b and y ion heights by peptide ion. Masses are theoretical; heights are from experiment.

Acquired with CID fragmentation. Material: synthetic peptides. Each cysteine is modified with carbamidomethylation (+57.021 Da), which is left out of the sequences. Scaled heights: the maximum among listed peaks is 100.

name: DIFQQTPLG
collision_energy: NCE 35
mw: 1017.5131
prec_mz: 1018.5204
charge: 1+
ions:
  376.187: 1  # b3
  387.224: 3  # y4
  504.245: 3  # b4
  515.282: 3  # y5
  632.304: 7  # b5
  643.341: 2  # y6
  733.352: 100  # b6
  790.409: 7  # y7
  943.488: 16  # b8

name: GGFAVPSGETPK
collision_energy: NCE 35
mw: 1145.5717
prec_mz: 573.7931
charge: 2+
ions:
  262.119: 2  # b3
  333.156: 13  # b4
  345.213: 2  # y3
  432.224: 64  # b5
  516.772: 2  # y10++
  715.362: 100  # y7
  802.373: 2  # b9
  814.430: 9  # y8
  885.468: 3  # y9
  903.421: 2  # b10

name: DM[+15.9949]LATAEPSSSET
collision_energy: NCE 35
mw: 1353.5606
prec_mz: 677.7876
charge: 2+
ions:
  249.108: 4  # y2
  263.070: 5  # b2
  336.140: 4  # y3
  376.154: 11  # b3
  423.172: 5  # y4
  447.191: 20  # b4
  510.204: 7  # y5
  548.238: 18  # b5
  607.257: 100  # y6
  619.276: 70  # b6
  736.300: 36  # y7
  748.318: 96  # b7
  807.337: 23  # y8
  845.371: 9  # b8
  908.384: 23  # y9
  932.403: 5  # b9
  979.421: 9  # y10
  1019.435: 4  # b10
  1092.505: 2  # y11
  1106.467: 7  # b11
  1235.510: 4  # b12

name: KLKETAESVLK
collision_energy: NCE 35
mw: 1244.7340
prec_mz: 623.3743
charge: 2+
ions:
  242.186: 23  # b2
  260.197: 19  # y2
  336.208: 1  # b6++
  359.265: 4  # y3
  370.281: 17  # b3
  400.729: 2  # b7++
  444.245: 3  # b8++
  446.297: 35  # y4
  493.779: 25  # b9++
  499.324: 9  # b4
  502.785: 65  # y9++
  550.322: 16  # b10++
  559.327: 54  # y10++
  575.340: 10  # y5
  600.372: 12  # b5
  646.377: 18  # y6
  671.409: 8  # b6
  747.425: 64  # y7
  800.451: 28  # b7
  876.467: 100  # y8
  887.483: 5  # b8
  986.552: 39  # b9
  1004.562: 78  # y9
  1099.636: 49  # b10
  1117.646: 49  # y10

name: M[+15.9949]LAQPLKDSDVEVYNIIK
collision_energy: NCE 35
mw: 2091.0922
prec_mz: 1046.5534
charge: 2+
ions:
  460.222: 7  # b4
  487.324: 13  # y4
  650.387: 20  # y5
  670.359: 13  # b6
  672.329: 20  # b12++
  721.863: 13  # b13++
  749.456: 20  # y6
  768.419: 7  # y13++
  803.395: 13  # b14++
  816.946: 20  # y14++
  860.417: 27  # b15++
  878.498: 13  # y7
  880.975: 13  # y15++
  913.481: 20  # b8
  916.494: 67  # y16++
  973.036: 7  # y17++
  973.501: 7  # b17++
  977.567: 47  # y8
  1000.513: 20  # b9
  1115.540: 27  # b10
  1179.626: 27  # y10
  1214.609: 13  # b11
  1294.652: 60  # y11
  1343.651: 20  # b12
  1422.747: 20  # y12
  1442.720: 20  # b13
  1605.783: 13  # b14
  1632.884: 100  # y14
  1832.910: 7  # b16

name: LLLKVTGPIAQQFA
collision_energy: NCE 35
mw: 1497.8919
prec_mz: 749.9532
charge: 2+
ions:
  227.175: 2  # b2
  237.123: 5  # y2
  340.259: 4  # b3
  365.182: 7  # y3
  411.776: 1  # b8++
  468.354: 8  # b4
  493.241: 7  # y4
  503.837: 2  # b10++
  564.278: 14  # y5
  567.423: 26  # b5
  580.327: 2  # y11++
  631.895: 27  # b12++
  636.869: 28  # y12++
  668.471: 68  # b6
  677.362: 3  # y6
  693.411: 6  # y13++
  705.429: 100  # b13++
  725.492: 29  # b7
  774.414: 28  # y7
  822.545: 2  # b8
  831.436: 67  # y8
  932.484: 27  # y9
  935.629: 45  # b9
  1006.666: 35  # b10
  1031.552: 14  # y10
  1134.724: 24  # b11
  1159.647: 8  # y11
  1262.783: 12  # b12
  1272.731: 5  # y12

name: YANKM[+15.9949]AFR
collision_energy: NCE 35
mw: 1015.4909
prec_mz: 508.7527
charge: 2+
ions:
  175.119: 6  # y1
  235.108: 12  # b2
  322.187: 8  # y2
  334.681: 4  # y5++
  349.151: 6  # b3
  391.703: 49  # y6++
  393.224: 12  # y3
  421.697: 2  # b7++
  427.221: 39  # y7++
  477.246: 100  # b4
  540.260: 33  # y4
  624.281: 4  # b5
  668.355: 16  # y5
  782.398: 18  # y6
  842.387: 4  # b7

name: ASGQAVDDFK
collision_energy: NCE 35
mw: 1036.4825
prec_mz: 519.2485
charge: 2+
ions:
  159.076: 9  # b2
  216.098: 1  # b3
  294.181: 51  # y2
  344.156: 27  # b4
  409.208: 18  # y3
  411.703: 5  # y7++
  415.194: 24  # b5
  440.214: 37  # y8++
  483.730: 26  # y9++
  514.262: 2  # b6
  524.235: 14  # y4
  623.304: 71  # y5
  629.289: 8  # b7
  694.341: 100  # y6
  744.316: 38  # b8
  822.399: 10  # y7
  879.421: 60  # y8
  891.384: 13  # b9
  966.453: 2  # y9

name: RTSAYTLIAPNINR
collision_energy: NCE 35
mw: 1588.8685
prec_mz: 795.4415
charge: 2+
ions:
  289.162: 10  # y2
  402.246: 10  # y3
  453.756: 10  # b8++
  455.777: 5  # y8++
  516.289: 24  # y4
  537.801: 5  # b10++
  579.289: 19  # b5
  587.833: 10  # y10++
  594.822: 10  # b11++
  613.342: 43  # y5
  623.351: 29  # y11++
  651.364: 10  # b12++
  666.867: 14  # y12++
  680.336: 33  # b6
  684.379: 38  # y6
  708.386: 5  # b13++
  717.391: 5  # y13++
  906.504: 52  # b8
  910.547: 19  # y8
  977.541: 100  # b9
  1011.595: 19  # y9
  1074.594: 43  # b10
  1174.658: 14  # y10
  1188.637: 14  # b11
  1245.695: 10  # y11
  1301.721: 14  # b12
  1332.727: 14  # y12
  1415.764: 43  # b13
  1433.775: 19  # y13

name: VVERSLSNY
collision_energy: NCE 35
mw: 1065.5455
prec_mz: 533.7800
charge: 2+
ions:
  182.081: 20  # y1
  199.144: 22  # b2
  296.124: 22  # y2
  328.187: 5  # b3
  342.706: 1  # b6++
  383.156: 48  # y3
  386.222: 2  # b7++
  434.712: 16  # y7++
  443.243: 56  # b8++
  484.288: 22  # b4
  496.240: 5  # y4
  571.320: 7  # b5
  583.272: 8  # y5
  684.404: 100  # b6
  739.373: 13  # y6
  771.436: 50  # b7
  868.416: 81  # y7
  885.479: 52  # b8
  967.484: 4  # y8